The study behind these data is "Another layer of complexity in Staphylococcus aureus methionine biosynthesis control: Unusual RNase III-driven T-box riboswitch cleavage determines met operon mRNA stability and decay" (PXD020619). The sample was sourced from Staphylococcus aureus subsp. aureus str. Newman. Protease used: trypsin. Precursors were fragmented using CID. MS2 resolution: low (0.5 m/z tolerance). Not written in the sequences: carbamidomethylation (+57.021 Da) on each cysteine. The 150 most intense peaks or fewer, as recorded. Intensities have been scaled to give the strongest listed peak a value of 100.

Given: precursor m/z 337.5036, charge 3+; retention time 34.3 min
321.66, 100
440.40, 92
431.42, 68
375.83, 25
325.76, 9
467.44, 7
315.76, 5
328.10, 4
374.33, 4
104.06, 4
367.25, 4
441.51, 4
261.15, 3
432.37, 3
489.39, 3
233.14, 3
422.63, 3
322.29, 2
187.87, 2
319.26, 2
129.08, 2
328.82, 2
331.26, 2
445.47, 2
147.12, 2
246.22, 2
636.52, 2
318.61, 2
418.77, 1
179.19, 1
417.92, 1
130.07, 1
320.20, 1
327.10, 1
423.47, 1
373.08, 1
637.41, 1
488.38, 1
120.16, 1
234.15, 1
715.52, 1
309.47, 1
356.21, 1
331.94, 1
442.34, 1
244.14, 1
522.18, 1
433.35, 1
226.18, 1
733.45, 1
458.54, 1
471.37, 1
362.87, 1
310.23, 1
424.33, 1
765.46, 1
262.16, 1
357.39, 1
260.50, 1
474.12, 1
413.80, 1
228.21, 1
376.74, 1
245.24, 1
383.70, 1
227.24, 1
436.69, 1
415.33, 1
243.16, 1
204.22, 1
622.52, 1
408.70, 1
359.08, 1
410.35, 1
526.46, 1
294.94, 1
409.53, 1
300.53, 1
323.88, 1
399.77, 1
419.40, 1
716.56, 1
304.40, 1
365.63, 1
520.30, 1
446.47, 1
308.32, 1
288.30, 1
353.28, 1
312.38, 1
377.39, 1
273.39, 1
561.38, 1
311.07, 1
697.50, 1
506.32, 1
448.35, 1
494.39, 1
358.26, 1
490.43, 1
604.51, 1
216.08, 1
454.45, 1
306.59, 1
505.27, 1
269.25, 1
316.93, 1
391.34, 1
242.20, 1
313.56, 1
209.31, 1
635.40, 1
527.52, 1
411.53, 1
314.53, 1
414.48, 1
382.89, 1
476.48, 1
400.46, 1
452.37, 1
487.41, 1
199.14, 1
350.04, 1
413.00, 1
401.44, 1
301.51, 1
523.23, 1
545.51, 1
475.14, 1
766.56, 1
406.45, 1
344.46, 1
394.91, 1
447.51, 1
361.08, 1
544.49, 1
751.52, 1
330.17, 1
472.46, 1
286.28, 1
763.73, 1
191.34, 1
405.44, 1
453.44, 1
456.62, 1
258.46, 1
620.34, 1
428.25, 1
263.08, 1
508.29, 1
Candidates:
- MENFDKVK (prob. 0.99)
PTMs: none; Molecular formula: C44H71N11O14S; Calculated monoisotopic mass: 1009.4903 Da; Bond coverage: 4 of 7; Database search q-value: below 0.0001; Protein: Acyl carrier protein (acpP, A6QGD2); Location: 1-8; Taxon: Staphylococcus aureus; Residues whose order the peaks leave open: N3-F4, K6-K8
Assigned peaks: {"440.40": "y7++", "431.42": "y7-H2O++", "375.83": "y6++", "374.33": "y3", "261.15": "b2", "489.39": "y4", "233.14": "a2", "187.87": "y3++", "129.08": "y1-H2O", "490.43": "y4 isotope"}